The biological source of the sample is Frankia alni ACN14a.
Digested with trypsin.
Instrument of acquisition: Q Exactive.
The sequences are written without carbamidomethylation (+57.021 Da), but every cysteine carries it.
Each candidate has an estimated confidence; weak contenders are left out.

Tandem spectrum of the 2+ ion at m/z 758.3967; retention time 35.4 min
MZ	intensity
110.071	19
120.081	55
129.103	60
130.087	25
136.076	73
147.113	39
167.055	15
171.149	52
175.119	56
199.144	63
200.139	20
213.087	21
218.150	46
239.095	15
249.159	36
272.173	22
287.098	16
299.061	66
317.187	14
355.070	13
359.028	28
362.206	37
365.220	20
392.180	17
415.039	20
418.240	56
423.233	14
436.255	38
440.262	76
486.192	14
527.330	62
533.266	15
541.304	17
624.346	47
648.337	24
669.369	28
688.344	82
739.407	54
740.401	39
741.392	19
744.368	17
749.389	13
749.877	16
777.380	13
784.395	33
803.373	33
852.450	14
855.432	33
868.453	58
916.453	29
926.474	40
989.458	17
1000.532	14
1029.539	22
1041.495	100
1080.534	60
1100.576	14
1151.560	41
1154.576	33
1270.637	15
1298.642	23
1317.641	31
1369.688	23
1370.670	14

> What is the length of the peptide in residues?
Residues: 14.

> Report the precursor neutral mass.
Result 1514.779 Da; calc: (m/z − 1.00728) × 2.

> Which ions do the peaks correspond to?
136.08 Y immonium | 171.15 a2 | 175.12 y1 | 199.14 b2 | 362.21 b3 | 392.18 int. YID | 423.23 y4-NH3 | 440.26 y4 | 541.30 y5 | 669.37 y6 | 749.39 p-H2O 2+ | 749.88 p-NH3 2+ | 784.40 y7 | 855.43 y8 | 926.47 y9 | 1041.50 y10 | 1154.58 y11 | 1270.64 b12 | 1317.64 y12

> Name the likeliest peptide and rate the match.
VVYIDAADQTPPAR
Probability: 99%
Close rivals: nothing close
Probable co-eluting peptide: RLTGVPDEPDAFAK (2+), giving 147.11 y1 | 218.15 y2 | 365.22 y3 | 436.26 y4 | 527.33 b5 | 648.34 y6 | 739.41 b7 | 777.38 y7 | 868.45 b8 | 989.46 y9 | 1080.53 b10 | 1298.64 b12